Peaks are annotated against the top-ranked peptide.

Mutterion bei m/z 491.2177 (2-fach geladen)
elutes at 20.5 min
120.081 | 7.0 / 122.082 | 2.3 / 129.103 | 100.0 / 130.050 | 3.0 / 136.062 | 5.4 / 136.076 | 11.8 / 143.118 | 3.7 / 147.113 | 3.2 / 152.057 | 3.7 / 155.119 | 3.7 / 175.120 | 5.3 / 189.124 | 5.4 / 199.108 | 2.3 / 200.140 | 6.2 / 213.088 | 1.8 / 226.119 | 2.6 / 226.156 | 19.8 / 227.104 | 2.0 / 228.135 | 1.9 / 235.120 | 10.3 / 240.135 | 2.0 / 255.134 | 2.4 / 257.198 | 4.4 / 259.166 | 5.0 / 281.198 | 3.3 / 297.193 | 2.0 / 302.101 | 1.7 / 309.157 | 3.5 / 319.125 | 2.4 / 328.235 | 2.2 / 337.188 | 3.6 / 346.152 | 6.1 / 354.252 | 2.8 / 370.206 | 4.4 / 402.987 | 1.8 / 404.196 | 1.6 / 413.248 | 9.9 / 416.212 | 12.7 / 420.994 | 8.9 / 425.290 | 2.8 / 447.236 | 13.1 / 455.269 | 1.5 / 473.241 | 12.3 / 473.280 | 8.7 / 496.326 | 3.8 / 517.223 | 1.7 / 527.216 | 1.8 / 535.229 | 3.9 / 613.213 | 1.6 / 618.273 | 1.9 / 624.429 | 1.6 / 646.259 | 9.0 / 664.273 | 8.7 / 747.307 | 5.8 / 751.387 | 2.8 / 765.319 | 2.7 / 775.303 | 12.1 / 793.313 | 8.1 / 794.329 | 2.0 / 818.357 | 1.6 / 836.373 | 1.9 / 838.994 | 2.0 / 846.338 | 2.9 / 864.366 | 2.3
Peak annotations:
y2 +AV 189.124
y6 618.273
b2 +HP 235.120
b5 +ENG 535.229
b6 +E 664.273
b7 +E 793.313
b3-H2O 346.152
b5-H2O 517.223
b6-H2O 646.259
b7-H2O 775.303
b8-H2O 846.338
a7 765.319
Top candidate: HPENGEEAV
Confidence: 99%
Alternative assignments: n/a
Theoretical neutral mass: 980.4199 Da
Intensity explained: 18%
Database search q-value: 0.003
Observed mass: 980.421 Da
Order not fixed by the main ion series: H1-P2, N4-G5, A8-V9

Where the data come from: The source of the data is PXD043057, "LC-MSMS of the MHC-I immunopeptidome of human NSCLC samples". The sample was prepared from Homo sapiens. Sample details: material: lung tumor tissue; clinical group: non-small cell lung carcinoma; extract: MHC class I immunoprecipitation (W6/32), eluted peptides. The samples were not digested with a protease. The spectra were recorded on orbitrap.